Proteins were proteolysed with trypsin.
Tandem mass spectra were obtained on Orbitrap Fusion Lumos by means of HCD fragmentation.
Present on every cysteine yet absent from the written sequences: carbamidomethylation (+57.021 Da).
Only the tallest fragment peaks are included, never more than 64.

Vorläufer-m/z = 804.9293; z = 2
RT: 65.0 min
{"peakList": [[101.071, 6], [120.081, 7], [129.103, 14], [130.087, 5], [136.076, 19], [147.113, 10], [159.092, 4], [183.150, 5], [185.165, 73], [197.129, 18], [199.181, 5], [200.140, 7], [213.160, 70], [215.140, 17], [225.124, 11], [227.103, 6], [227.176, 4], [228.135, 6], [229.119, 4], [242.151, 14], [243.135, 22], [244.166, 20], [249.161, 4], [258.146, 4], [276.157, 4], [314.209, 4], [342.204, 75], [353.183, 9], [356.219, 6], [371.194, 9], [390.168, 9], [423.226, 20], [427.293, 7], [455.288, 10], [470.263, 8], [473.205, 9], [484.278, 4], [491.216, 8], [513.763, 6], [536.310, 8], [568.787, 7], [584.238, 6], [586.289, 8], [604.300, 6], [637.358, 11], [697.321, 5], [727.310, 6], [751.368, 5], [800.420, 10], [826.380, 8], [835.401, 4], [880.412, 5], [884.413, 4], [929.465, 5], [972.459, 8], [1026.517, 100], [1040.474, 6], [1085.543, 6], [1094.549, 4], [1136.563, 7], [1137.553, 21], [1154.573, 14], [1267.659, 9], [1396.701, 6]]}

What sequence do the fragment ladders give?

At charge 2+, a precursor m/z of 804.9293 gives a neutral mass of 1607.844 Da.

y-ion ladder, read starting at the C-terminus, from H2O plus a proton (19.018):
y1 147.113: +128.095 = K
y2 276.157: +129.044 = E
y3 423.226: +147.069 = F
y4 536.310: +113.084 = L/I
y5 637.358: +101.048 = T
y6 800.420: +163.062 = Y
y7 929.465: +129.045 = E
y8 1026.517: +97.052 = P
y9 1154.573: +128.056 = Q
y10 1267.659: +113.086 = L/I
y11 1396.701: +129.042 = E
The whole peptide (MH+) lies 212.15 above the last y ion, matching a gap consistent with L/I + V

Stepping through the b ions from the N-terminus, beginning from a proton (1.007):
b2 213.160: +212.153 = a gap consistent with L/I + V
b3 342.204: +129.044 = E
b4 455.288: +113.084 = L/I

That gives [gap 212.153]ELQPEYTLFEK; these steps do not settle the rest. Read L as L or I.

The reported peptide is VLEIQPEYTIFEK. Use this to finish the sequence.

- VL: calculated 212.152, observed 212.153
Peptide mass: 1607.845 Da (calculated).

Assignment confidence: 99%
Annotated peaks: {"imm(Q)": 101.071, "imm(F)": 120.081, "y1-H2O": 129.103, "y1-NH3": 130.087, "imm(Y)": 136.076, "y1": 147.113, "a2": 185.165, "TI-H2O internal": 197.129, "b2": 213.160, "TI internal": 215.140, "LE-H2O internal": 225.124, "PE internal": 227.103, "IQ internal": 242.151, "LE internal": 243.135, "y2-H2O": 258.146, "y2": 276.157, "a3": 314.209, "b3": 342.204, "EIQ-H2O internal": 353.183, "LEI internal": 356.219, "EIQ internal": 371.194, "PEY internal": 390.168, "y3": 423.226, "a4": 427.293, "b4": 455.288, "LEIQ internal": 484.278, "PEYT internal": 491.216, "y8++": 513.763, "y4": 536.310, "y9-H2O++": 568.787, "PEYTI internal": 604.300, "y5": 637.358, "PEYTIF internal": 751.368, "y6": 800.420, "y7": 929.465, "y8": 1026.517, "y9-H2O": 1136.563, "y9-NH3": 1137.553, "y9": 1154.573, "y10": 1267.659, "y11": 1396.701}
Likely also present: TKEPGANGEPLYLDVVECYAGK, 3+, precursor 804.06. Ions: y6 727.310, y7 826.380, b9 884.413, y9 1040.474, b11 1094.549